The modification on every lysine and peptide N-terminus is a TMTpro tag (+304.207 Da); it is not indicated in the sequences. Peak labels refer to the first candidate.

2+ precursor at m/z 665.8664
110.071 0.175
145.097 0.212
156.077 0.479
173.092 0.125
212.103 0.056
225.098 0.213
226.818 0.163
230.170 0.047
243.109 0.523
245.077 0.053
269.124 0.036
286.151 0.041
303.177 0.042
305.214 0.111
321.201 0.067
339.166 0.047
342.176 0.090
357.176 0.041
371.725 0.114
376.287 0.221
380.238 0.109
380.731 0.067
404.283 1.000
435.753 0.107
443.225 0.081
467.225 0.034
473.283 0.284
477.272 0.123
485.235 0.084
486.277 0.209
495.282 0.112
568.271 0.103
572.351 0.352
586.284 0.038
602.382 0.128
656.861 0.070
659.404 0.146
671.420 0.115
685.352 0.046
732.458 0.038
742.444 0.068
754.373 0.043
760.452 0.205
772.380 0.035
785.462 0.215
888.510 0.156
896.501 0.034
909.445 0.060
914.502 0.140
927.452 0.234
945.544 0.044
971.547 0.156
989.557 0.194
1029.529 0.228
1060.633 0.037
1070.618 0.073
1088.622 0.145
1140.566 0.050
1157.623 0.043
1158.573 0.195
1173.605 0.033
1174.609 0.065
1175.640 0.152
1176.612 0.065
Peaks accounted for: 156.08 (y(1)) | 243.11 (y(2)) | 342.18 (y(3)) | 443.23 (y(4)) | 927.45 (y(9)) | 404.28 (b(1)) | 602.38 (b(3)) | 659.40 (b(4)) | 760.45 (b(5)) | 888.51 (b(6)) | 989.56 (b(7)) | 1088.62 (b(8)) | 225.10 (y(2)-H2O) | 909.45 (y(9)-H2O) | 742.44 (b(5)-H2O) | 971.55 (b(7)-H2O) | 1070.62 (b(8)-H2O) | 376.29 (a(1)) | 732.46 (a(5)) | 1060.63 (a(8)) | 656.86 (precursor-H2O++) | 357.18 (int. PTGT) | 485.24 (int. PTGTQ) | 586.28 (int. PTGTQT) | 110.07 (Imm-H) | 305.21 (cleaved tag)
Rank 1: VPTGTQTVSH, probability 0.99
Modifications: only the fixed ones
Formula: C51[13C]7H96N14[15N]2O19
Monoisotopic mass: 1329.7213 Da
Cleavages seen: 8 of 9
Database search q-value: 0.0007
Neutral mass: 1329.718 Da

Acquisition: Proteins were proteolysed with trypsin. The instrument was Orbitrap Fusion Lumos.